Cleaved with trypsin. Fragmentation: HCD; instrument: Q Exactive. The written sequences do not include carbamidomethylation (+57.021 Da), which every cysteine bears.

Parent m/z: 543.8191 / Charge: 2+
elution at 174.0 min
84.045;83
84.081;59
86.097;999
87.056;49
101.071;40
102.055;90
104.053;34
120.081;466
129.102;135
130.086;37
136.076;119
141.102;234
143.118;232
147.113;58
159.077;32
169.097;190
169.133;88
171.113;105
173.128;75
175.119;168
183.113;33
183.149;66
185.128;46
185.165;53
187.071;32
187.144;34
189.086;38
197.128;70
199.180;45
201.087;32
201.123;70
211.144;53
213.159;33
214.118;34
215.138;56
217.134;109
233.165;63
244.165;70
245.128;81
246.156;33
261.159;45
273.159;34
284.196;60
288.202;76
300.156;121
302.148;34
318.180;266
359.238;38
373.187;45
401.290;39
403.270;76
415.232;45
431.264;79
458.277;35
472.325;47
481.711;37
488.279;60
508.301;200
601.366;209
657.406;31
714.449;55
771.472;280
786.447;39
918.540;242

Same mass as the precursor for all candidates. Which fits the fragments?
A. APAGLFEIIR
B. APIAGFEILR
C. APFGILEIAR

C fits best.

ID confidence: firm
Interpreted peaks:
175.119,y1
246.156,y2
359.238,y3
488.279,y4
601.366,y5
714.449,y6
771.472,y7
918.540,y8
508.301,y9^2
169.097,b2
373.187,b4
141.102,a2
143.118,GI-28 internal
171.113,GI internal
185.128,IA internal
217.134,PF-28 internal
245.128,PF internal
284.196,GIL internal
302.148,PFG internal
318.180,FGI internal
415.232,PFGI internal
431.264,FGIL internal
84.045,E-18 immonium
86.097,L/I immonium
102.055,E immonium
120.081,F immonium